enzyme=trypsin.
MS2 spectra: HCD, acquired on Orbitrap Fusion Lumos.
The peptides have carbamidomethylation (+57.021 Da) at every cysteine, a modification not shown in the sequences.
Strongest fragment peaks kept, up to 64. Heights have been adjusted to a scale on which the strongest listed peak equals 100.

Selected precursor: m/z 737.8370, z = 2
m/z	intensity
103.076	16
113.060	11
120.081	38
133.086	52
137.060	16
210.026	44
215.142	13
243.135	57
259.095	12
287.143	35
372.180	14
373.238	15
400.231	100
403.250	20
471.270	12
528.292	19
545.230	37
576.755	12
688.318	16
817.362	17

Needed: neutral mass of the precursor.
Take the m/z, subtract 1.00728, multiply what remains by 2, and you get 1473.659 Da.

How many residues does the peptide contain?
13 residues long.

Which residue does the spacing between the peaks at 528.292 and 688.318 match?
The peaks are 160.026 apart, matching cysteine (C) with carbamidomethylation with residue mass 160.031.

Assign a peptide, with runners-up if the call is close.
[+42.0106]-MLEELECGAPGAR
Reliability: high
Competing matches: none found

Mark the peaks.
internal LE-28 = 215.142; internal LE = 243.135; internal EE = 259.095; b2 = 287.143; internal LEE = 372.180; y4 = 400.231; y5 = 471.270; y6 = 528.292; b4 = 545.230; y7 = 688.318; y8 = 817.362

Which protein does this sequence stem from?
Chromatin assembly factor 1 subunit A (CHAF1A, Q13111), residues 1 to 13.

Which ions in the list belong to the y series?
y4, y5, y6, y7 and y8.

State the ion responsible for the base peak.
m/z: 400.231 | Ion: y4 | Description: the last 4 residues (PGAR), charge 1+